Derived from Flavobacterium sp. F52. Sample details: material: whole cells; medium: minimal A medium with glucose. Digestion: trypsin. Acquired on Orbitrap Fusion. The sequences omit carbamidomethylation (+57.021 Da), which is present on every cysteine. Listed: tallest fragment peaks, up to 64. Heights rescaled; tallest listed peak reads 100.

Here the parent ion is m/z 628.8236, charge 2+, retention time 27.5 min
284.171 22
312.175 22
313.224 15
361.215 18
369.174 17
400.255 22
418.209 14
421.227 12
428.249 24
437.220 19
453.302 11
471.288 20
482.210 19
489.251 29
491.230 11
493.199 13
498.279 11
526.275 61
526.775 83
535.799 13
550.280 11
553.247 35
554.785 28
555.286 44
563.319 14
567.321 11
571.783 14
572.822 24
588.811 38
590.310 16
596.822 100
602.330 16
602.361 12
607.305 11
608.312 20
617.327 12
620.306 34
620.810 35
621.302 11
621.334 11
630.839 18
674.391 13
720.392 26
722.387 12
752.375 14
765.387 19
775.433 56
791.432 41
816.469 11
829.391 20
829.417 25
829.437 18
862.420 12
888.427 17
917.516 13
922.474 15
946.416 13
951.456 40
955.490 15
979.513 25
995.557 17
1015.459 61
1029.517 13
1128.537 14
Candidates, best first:
- KIADYIAM(+15.99)GMK | tentative, 40%
- KLADYIAM(+15.99)GMK | tentative, 40%
- KIADYIAMGM(+15.99)K | speculative, 15%
Neutral mass: 1255.633 Da
Matched peaks (best match):
313.224  b3
400.255  a4
418.209  y4-CH4SO
428.249  b4
482.210  y4
489.251  y5-CH4SO
553.247  y5
596.822  precursor-CH4SO²⁺
602.330  y6-CH4SO
620.306  precursor-NH3²⁺
620.810  precursor-NH3²⁺ M+1
775.433  b7
829.391  y7
922.474  b8
951.456  y9-CH4SO
1015.459  y9
1128.537  y10